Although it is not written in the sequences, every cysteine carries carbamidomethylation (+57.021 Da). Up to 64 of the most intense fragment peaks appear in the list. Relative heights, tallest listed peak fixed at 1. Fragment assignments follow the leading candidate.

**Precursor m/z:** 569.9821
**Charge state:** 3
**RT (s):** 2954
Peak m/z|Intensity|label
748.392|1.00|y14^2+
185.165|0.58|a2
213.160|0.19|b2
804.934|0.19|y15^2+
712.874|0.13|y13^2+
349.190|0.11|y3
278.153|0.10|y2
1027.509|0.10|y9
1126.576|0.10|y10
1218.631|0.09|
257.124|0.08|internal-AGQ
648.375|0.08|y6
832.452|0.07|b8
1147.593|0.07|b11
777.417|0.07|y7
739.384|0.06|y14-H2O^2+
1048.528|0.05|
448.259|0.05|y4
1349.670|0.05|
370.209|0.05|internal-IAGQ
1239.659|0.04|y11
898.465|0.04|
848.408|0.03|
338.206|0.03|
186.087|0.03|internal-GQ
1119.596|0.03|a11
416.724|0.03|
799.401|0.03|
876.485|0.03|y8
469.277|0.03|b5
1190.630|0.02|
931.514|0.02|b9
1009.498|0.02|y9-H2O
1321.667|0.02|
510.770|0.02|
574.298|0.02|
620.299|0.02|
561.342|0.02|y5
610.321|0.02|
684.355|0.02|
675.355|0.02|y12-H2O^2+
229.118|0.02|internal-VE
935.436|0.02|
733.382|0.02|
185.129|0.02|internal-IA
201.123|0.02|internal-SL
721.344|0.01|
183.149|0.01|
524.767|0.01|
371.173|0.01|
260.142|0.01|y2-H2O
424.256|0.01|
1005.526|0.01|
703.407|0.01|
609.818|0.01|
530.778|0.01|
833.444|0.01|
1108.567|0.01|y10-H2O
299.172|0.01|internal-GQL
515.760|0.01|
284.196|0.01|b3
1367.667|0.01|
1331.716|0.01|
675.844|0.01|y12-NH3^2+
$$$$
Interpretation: VIAGQLVEVESLVAMK plus a sodium ion in place of a proton (+21.982 Da), site not determined - high, 90%
Source protein: NADH-ubiquinone oxidoreductase 78 kDa subunit, mitochondrial (CTHT_0005960, G0RYA1)
Protein positions: 353-368
Measured neutral mass: 1706.924 Da

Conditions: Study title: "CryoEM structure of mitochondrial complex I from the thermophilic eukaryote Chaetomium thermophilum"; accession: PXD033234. This one is from Thermochaetoides thermophila. Recorded for this sample: material: purified mitochondrial complex I. Digestion: trypsin. MS instrument: Orbitrap Fusion Lumos | fragmentation: HCD.